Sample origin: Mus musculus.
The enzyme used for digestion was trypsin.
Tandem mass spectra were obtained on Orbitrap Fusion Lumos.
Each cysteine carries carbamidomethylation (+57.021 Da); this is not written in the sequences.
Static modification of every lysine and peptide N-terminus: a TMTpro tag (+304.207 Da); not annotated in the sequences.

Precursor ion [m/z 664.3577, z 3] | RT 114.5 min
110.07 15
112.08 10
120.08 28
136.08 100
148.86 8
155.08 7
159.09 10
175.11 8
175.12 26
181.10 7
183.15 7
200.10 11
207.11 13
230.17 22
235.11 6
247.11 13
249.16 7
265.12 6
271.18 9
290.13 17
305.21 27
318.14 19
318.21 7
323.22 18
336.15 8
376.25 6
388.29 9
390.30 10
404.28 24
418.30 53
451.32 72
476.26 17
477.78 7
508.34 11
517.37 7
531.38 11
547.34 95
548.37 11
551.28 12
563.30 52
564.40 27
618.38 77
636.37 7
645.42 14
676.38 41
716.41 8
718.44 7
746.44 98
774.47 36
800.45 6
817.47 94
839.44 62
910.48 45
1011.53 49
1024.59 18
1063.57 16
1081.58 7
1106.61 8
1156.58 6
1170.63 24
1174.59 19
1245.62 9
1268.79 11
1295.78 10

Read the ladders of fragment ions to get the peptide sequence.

The neutral mass of the precursor (m/z 664.3577, 3+) is 1990.051 Da.

From the C-terminus, the y series, with water plus one proton (19.018) as its origin:
y1 175.12: +156.10 = R
y 476.26: +301.14 = unidentified residues
y 563.30: +87.04 = S
y 676.38: +113.08 = L/I
y 839.44: +163.06 = Y
y 910.48: +71.04 = A
y 1011.53: +101.05 = T
y 1174.59: +163.06 = Y
y 1245.62: +71.03 = A
Last y ion to MH+: 745.44 = unidentified residues

b series, N-terminal residue first, counted from a proton (1.007):
b1 418.30: +417.29 = L/I with the terminal +304.21
b2 547.34: +129.04 = E
b3 618.38: +71.04 = A
b4 746.44: +128.06 = Q
b5 817.47: +71.03 = A
b7 1081.58: +264.11 = a gap that fits T + Y (order open)

Combined: LEAQAYTAYLS<gap 301.14>R. These steps give only the mass of each gap. Leu and Ile weigh the same, so both are written L.

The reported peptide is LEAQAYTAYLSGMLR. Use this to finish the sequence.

301.14 = GML (calculated 301.146)
Whole peptide: calculated 1990.052 Da, measured 1990.051.

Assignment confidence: very high
Fragment ions: 136.08 is Y immonium; 175.12 is y_1; 200.10 is internal-AQ; 207.11 is internal-AY-CO; 235.11 is internal-AY; 247.11 is internal-YT-H2O; 265.12 is internal-YT; 271.18 is y_2-NH3; 305.21 is intact tag; 318.14 is internal-AYT-H2O; 336.15 is internal-AYT; 390.30 is a_1; 418.30 is b_1; 476.26 is y_4; 547.34 is b_2; 563.30 is y_5; 618.38 is b_3; 676.38 is y_6; 718.44 is a_4; 746.44 is b_4; 800.45 is b_5-NH3; 817.47 is b_5; 839.44 is y_7; 910.48 is y_8; 1011.53 is y_9; 1063.57 is b_7-H2O; 1081.58 is b_7; 1156.58 is y_10-H2O; 1174.59 is y_10; 1245.62 is y_11